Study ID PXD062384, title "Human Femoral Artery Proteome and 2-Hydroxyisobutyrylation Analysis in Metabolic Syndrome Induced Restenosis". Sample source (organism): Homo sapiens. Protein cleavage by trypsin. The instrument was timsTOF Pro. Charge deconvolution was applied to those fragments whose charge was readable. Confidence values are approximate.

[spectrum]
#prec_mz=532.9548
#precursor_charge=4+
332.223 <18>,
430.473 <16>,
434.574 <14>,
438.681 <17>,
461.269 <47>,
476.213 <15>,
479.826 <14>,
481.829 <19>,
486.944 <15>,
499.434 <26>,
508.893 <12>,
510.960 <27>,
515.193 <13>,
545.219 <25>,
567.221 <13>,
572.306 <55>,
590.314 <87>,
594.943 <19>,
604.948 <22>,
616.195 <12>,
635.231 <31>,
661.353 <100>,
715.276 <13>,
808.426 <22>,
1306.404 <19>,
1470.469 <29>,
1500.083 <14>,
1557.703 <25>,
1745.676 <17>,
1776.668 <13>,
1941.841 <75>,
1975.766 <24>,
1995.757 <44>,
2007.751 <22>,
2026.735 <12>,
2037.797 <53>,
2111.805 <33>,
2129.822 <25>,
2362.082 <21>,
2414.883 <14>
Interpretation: [Gln->pyro-Glu]-QKSDC[Carbamidomethyl]GVDC[Carbamidomethyl]C[Carbamidomethyl]C[Carbamidomethyl]DPTKC[Carbamidomethyl]R - tentative, 60%; something unlisted - tentative, 40%
Precursor neutral mass: 2127.790 Da
Fragment matches: y5+ (661.353), b15-H2O+ (1776.668)